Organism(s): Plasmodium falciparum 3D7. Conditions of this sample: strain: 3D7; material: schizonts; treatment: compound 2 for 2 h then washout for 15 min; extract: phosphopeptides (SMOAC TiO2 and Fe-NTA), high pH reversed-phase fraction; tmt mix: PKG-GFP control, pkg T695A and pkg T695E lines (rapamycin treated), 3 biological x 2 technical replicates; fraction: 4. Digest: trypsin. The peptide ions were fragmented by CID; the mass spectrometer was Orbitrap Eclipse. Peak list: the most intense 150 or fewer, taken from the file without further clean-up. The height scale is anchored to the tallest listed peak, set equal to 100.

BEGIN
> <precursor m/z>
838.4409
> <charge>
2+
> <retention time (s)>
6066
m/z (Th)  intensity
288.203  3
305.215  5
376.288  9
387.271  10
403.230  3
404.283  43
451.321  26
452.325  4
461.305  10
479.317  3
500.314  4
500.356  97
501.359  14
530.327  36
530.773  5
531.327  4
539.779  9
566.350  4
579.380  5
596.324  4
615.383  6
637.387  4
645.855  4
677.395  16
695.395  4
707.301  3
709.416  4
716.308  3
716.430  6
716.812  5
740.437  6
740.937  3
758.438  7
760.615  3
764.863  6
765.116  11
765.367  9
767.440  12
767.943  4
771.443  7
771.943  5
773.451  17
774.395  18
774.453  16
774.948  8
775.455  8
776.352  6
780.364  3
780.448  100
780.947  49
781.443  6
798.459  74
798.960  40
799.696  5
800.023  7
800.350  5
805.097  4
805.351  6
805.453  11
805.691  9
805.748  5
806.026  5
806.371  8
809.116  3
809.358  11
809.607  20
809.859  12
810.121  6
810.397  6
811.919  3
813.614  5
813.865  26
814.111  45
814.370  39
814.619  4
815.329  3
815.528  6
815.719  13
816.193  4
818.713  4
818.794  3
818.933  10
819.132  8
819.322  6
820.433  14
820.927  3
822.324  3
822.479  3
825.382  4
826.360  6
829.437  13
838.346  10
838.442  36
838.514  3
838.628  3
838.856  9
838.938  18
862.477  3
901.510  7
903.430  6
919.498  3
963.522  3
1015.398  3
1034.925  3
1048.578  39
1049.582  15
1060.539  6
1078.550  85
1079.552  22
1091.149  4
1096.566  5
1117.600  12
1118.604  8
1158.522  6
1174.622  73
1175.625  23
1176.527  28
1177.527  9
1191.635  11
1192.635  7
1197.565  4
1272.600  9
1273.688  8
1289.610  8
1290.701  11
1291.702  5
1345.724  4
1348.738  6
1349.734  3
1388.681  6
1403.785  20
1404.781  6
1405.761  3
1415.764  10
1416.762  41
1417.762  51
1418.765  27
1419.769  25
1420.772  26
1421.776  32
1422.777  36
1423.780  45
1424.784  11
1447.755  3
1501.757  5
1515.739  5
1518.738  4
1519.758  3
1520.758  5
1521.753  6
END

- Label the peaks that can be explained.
  y2 = 288.203, cleaved tag = 305.215, a1 = 376.288, y3 = 387.271, b1 = 404.283, b2 = 461.305, y4 = 500.356, y4 M+1 = 501.359, b3-H3PO4 = 530.327, b3-H3PO4 M+1 = 531.327, y5 = 615.383, b4-H3PO4 = 677.395, y6 = 716.430, y7 = 773.451, y7 M+1 = 774.453, y7 M+2 = 775.455, b5-H3PO4 = 805.453, precursor-H2O^2+ = 829.437, precursor^2+ = 838.442, b6-H3PO4 = 862.477, y8 = 901.510, b5 = 903.430, b7-H3PO4 = 963.522, y9 = 1048.578, y9 M+1 = 1049.582, b8-H3PO4 = 1078.550, b8-H3PO4 M+1 = 1079.552, y10-H3PO4 = 1117.600, y10-H3PO4 M+1 = 1118.604, b8-H2O = 1158.522, y11-H3PO4 = 1174.622, y11-H3PO4 M+1 = 1175.625, b8 = 1176.527, b8 M+1 = 1177.527, b9-H3PO4 = 1191.635, b9-H3PO4 M+1 = 1192.635, y10-H2O = 1197.565, y11 = 1272.600, b9 = 1289.610, b10-H3PO4 = 1290.701, b10-H3PO4 M+1 = 1291.702, b10 = 1388.681, b11-H3PO4 = 1403.785, b11-H3PO4 M+1 = 1404.781, b11 = 1501.757

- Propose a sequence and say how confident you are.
  (+304.21)-VGS(+79.97)FQGTDIVIR - 99%